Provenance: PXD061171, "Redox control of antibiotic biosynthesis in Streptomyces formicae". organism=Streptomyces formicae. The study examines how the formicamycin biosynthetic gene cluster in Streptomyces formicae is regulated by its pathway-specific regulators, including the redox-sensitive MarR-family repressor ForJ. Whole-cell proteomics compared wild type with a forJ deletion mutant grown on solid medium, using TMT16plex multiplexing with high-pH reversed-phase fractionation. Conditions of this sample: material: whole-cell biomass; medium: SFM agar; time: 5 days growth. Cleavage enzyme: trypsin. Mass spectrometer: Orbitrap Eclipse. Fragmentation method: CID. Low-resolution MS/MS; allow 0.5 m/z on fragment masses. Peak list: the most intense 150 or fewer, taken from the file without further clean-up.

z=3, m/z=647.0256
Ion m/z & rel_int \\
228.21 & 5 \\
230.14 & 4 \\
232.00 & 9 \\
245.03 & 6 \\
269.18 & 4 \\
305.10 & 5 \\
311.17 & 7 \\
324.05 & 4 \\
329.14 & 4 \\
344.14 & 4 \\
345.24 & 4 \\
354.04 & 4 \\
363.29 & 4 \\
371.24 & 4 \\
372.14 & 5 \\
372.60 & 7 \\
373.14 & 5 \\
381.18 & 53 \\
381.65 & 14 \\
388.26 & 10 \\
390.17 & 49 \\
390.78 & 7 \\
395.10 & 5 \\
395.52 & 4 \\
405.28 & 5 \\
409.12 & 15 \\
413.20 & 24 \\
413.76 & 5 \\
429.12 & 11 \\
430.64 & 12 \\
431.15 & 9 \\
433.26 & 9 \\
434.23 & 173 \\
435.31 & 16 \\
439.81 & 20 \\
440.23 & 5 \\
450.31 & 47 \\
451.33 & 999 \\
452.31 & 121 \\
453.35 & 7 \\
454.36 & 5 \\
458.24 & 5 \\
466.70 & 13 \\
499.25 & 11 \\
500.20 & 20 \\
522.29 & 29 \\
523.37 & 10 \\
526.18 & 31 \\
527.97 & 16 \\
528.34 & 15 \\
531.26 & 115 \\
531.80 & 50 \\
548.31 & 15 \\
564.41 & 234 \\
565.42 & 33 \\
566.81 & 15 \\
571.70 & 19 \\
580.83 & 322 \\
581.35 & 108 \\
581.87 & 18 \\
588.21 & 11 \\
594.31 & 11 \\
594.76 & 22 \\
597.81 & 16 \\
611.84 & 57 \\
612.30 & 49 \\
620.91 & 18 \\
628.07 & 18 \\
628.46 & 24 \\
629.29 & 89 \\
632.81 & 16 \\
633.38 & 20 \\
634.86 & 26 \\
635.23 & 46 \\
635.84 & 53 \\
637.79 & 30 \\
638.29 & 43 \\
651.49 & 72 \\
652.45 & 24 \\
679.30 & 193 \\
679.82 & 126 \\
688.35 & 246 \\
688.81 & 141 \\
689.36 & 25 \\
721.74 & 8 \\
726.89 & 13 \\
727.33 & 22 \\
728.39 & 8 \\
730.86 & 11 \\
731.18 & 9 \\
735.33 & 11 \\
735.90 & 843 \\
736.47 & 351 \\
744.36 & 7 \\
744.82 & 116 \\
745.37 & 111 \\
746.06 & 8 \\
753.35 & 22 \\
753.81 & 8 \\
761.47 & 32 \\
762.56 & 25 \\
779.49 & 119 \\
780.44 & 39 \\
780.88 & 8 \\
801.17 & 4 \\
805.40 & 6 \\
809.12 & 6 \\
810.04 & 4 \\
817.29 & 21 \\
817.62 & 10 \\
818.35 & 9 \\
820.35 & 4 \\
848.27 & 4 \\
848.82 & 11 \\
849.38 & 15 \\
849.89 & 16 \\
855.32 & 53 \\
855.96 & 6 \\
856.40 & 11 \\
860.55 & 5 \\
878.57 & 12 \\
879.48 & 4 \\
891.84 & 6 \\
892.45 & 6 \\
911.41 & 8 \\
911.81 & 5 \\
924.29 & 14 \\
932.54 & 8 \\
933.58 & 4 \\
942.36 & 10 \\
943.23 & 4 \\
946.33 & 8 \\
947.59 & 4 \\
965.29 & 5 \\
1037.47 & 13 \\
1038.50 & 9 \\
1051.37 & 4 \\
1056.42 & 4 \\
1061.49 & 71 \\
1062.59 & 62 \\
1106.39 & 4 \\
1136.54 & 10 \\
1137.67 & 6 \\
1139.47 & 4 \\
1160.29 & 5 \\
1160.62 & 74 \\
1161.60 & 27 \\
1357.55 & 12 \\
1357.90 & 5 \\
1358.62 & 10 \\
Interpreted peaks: 451.33 [y1]; 564.41 [y2]; 651.49 [y3]; 779.49 [y4]; 390.17 [y4++]; 439.81 [y5++]; 753.35 [y12++]; 434.23 [b1]; 817.29 [b6]; 1061.49 [b8]; 1160.62 [b9]; 580.83 [b9++]; 688.35 [b11++]; 745.37 [b12++]; 633.38 [y3-H2O]; 761.47 [y4-H2O]; 522.29 [b8-H2O++]; 635.84 [b10-H2O++]; 679.30 [b11-H2O++]; 735.90 [b12-H2O++]; 531.26 [b2 or b8++]; 435.31 [b1 13C]; 452.31 [y1 13C]; 565.42 [y2 13C]; 652.45 [y3 13C]; 780.44 [y4 13C]; 1161.60 [b9 13C]
Candidate sequences:
- (tmtpro)-EPGTGADEVQSIK(tmtpro) | 99%
Mods: a TMTpro tag on the N-terminus and a TMTpro tag on K13; Mass error: -0.3 ppm; Intensity explained: 62%; From protein: Ribonuclease E (KY5_2715c, A0A291Q8D8); Observed mass: 1938.055 Da; Order not fixed by the main ion series: P2-A6, D7-E8